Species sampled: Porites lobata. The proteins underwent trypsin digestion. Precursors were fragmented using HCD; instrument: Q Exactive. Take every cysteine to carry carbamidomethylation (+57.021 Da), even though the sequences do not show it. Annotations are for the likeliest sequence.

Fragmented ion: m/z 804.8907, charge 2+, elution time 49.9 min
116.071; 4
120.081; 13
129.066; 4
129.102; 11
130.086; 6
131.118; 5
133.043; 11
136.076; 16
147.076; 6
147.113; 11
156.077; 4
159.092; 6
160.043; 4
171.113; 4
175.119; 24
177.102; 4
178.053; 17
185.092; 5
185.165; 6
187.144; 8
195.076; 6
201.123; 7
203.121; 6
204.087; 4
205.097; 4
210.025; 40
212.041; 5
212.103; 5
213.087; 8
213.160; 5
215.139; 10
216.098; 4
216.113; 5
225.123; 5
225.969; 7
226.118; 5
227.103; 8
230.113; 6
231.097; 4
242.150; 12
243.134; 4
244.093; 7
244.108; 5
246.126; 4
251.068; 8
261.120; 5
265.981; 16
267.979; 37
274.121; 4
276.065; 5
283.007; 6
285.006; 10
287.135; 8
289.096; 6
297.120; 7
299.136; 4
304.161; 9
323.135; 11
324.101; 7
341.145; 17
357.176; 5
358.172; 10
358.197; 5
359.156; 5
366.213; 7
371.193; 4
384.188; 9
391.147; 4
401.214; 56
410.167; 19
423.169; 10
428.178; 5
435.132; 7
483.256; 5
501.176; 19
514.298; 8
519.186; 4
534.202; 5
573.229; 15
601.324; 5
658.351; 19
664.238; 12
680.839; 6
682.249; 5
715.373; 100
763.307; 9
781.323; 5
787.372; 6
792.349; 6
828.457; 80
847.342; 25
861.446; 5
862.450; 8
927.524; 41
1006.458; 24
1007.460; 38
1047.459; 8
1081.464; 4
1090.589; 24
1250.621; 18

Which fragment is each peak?
immonium C(cam) (133.043) | immonium Y (136.076) | int IG (171.113) | y1 (175.119) | int VI-CO (185.165) | int SI (201.123) | int TQ-H2O (212.103) | b2-H2O (213.087) | int VI (213.160) | int PE (227.103) | int TQ (230.113) | b2 (231.097) | y2-NH3 (287.135) | int QC (289.096) | y2 (304.161) | int CY (324.101) | b3-H2O (341.145) | b3 (359.156) | y3-NH3 (384.188) | y3 (401.214) | int CYV (423.169) | b4-H2O (501.176) | y4 (514.298) | b4 (519.186) | y5 (601.324) | y6 (658.351) | b5-H2O (664.238) | y12-H2O(2+) (680.839) | b5 (682.249) | y7 (715.373) | b6-H2O (763.307) | b6 (781.323) | y8 (828.457) | y9 (927.524) | y10 (1090.589) | y11 (1250.621)

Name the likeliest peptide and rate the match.
ETQCYVIGGSIPER
Estimated confidence: 0.99

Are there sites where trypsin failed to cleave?
Count: 0.